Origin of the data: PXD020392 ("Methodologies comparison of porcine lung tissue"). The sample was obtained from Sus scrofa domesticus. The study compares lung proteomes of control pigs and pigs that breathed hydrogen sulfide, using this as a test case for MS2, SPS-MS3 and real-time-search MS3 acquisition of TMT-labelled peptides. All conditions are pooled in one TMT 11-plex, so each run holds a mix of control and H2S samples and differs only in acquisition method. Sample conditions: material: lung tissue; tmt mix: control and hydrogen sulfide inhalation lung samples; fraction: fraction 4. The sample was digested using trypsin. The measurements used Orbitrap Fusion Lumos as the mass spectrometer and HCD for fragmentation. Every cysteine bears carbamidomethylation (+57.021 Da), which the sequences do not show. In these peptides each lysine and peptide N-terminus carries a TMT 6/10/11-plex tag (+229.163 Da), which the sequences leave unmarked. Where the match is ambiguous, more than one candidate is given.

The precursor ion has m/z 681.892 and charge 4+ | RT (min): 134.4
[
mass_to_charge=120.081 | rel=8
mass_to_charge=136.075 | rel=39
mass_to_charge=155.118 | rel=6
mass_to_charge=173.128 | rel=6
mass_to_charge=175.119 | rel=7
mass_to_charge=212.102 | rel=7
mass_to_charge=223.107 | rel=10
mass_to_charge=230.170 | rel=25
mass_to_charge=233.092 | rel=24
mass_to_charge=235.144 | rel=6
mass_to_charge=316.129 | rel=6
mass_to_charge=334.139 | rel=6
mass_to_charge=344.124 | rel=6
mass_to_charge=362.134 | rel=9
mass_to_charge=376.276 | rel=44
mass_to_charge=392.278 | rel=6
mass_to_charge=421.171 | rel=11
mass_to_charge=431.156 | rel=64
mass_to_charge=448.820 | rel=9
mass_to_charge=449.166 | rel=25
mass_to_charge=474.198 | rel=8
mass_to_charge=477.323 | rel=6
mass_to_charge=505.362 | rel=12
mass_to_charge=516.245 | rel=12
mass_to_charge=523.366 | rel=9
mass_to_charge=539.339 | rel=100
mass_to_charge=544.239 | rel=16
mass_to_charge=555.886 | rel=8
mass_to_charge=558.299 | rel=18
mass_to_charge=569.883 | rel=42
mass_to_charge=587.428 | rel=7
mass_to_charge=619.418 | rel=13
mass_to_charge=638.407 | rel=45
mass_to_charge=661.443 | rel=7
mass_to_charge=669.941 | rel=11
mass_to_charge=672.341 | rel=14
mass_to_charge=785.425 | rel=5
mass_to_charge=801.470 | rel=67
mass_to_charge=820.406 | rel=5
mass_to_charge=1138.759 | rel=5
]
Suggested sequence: KPVILEVTPGGFDQINPATNR
Posterior probability: 99%
Not ruled out: none close
Formula: C117[13C]8H204N30[15N]2O35
Explained intensity: 27%
Cleavages seen: 11 of 20
Order not fixed by the main ion series: P2-V3, P9-Q14, P17-N20
Ions assigned: imm(F) = 120.081, y1 = 175.119, internal PGG = 212.102, cleaved tag = 230.170, b3++ = 392.278, b4++ = 448.820, internal PGGFD = 474.198, b5++ = 505.362, y5 = 558.299, b6++ = 569.883, b1 = 587.428, b7++ = 619.418, b8++ = 669.941, y6 = 672.341, y7 = 785.425, b6 = 1138.759